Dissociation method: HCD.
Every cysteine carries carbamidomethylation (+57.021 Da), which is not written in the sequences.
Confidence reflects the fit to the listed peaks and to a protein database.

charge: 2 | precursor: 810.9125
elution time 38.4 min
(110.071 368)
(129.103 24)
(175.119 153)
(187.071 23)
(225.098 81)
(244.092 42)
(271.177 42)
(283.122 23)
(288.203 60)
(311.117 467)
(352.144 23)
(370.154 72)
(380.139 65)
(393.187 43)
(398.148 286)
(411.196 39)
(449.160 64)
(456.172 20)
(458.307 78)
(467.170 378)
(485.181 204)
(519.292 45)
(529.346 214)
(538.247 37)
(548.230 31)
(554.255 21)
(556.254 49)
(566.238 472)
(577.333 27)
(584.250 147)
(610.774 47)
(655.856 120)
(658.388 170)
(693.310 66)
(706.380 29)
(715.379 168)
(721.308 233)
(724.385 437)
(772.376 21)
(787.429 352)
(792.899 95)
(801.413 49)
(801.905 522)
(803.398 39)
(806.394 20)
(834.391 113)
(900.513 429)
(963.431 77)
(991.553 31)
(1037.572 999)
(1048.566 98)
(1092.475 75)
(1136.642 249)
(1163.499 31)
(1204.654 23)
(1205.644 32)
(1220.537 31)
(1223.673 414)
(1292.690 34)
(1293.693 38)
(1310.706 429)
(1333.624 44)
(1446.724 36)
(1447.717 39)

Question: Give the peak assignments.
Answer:
mz,ion
175.119,y(1)
288.203,y(2)
458.307,y(4)
529.346,y(5)
658.388,y(6)
787.429,y(7)
900.513,y(8)
1037.572,y(9)
519.292,y(9)++
1136.642,y(10)
1223.673,y(11)
1310.706,y(12)
655.856,y(12)++
724.385,y(13)++
311.117,b(2)
398.148,b(3)
485.181,b(4)
584.250,b(5)
721.308,b(6)
834.391,b(7)
963.431,b(8)
1092.475,b(9)
1220.537,b(11)
610.774,b(11)++
1333.624,b(12)
271.177,y(2)-NH3
1292.690,y(12)-H2O
715.379,y(13)-H2O++
380.139,b(3)-H2O
467.170,b(4)-H2O
566.238,b(5)-H2O
283.122,a(2)
370.154,a(3)
556.254,a(5)
693.310,a(6)
806.394,a(7)
801.905,precursor-H2O++
225.098,HS internal
411.196,HSSV internal
110.071,H immonium
1293.693,y(12)-H2O M+1

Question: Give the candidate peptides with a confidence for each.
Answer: [+42.0106]-MHSSVHLEEAGILR, almost certain

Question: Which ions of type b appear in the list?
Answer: b2, b3, b4, b5, b6, b7, b8, b9, b11 and b12.

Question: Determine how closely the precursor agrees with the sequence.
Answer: The calculated m/z is 810.9118, so the error is +0.9 ppm.

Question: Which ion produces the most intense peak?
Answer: m/z 1037.572 = y(9); the last 9 residues (HLEEAGILR), charge 1+.